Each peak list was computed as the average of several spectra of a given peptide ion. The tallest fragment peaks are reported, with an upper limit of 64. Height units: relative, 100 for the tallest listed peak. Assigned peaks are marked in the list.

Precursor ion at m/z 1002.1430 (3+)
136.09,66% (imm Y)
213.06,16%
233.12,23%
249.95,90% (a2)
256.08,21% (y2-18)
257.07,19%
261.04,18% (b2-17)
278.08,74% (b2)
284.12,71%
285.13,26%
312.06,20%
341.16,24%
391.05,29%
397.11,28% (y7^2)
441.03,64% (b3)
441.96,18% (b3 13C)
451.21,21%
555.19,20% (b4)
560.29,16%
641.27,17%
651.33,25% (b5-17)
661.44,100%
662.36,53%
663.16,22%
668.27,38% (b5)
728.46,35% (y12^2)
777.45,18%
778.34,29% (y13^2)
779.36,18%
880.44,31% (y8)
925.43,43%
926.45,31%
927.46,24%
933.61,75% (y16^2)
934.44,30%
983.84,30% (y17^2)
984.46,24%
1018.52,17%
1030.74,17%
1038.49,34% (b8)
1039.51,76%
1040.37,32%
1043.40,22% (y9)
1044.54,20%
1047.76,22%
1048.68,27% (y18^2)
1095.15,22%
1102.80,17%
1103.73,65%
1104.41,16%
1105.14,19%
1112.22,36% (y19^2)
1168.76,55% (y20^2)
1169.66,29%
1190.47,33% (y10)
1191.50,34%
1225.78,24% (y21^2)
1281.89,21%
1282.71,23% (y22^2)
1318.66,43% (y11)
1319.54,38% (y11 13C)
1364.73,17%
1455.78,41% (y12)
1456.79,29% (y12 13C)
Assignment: NYYNLLQQ(deam)TPDVVHQFYSEASTMVR, probability 55%; alternatively NYYNLLQ(deam)QTPDVVHQFYSEASTMVR, probability 35%; alternatively NYYNLLQQTPDVVHQ(deam)FYSEASTMVR, probability 10%
The fragments leave the site open.

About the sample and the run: Species sampled: Zea mays. Fragment ions were generated by HCD. Low-resolution MS/MS; allow 0.5 m/z on fragment masses.